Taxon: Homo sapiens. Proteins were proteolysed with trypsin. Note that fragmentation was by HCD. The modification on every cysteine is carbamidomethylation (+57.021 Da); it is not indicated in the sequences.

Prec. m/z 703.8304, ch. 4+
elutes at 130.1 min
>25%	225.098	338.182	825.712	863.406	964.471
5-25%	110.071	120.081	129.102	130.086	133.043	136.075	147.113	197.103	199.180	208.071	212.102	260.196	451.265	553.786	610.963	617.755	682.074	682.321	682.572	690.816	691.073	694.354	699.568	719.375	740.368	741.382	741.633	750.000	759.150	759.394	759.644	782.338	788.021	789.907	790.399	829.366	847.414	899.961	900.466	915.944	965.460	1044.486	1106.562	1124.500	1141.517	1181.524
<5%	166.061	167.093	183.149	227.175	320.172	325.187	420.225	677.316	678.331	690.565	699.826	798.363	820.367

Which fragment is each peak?
110.071 H immonium, 129.102 y_1-H2O+, 130.086 y_1-NH3+, 133.043 C(cam) immonium, 147.113 y_1+, 197.103 a_2+, 199.180 internal LL-CO, 225.098 b_2+, 227.175 internal LL, 260.196 y_2+, 320.172 b_3-H2O+, 338.182 b_3+, 420.225 y_3+, 451.265 b_4+, 610.963 y_16+++, 617.755 b_10++, 682.074 y_23++++, 682.321 y_23++++ isotope, 682.572 y_23++++ 2nd isotope, 699.568 p-NH3++++, 719.375 y_6+, 740.368 y_13++, 750.000 y_19+++, 788.021 y_20+++, 789.907 y_14++, 798.363 b_21+++, 825.712 y_21+++, 847.414 y_15++, 863.406 y_22+++, 915.944 y_16++, 964.471 y_17++, 1044.486 y_18++, 1124.500 y_19++, 1181.524 y_20++

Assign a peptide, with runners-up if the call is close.
1) SHLLNCCPHDVLSGTRMDLGECLK	near certain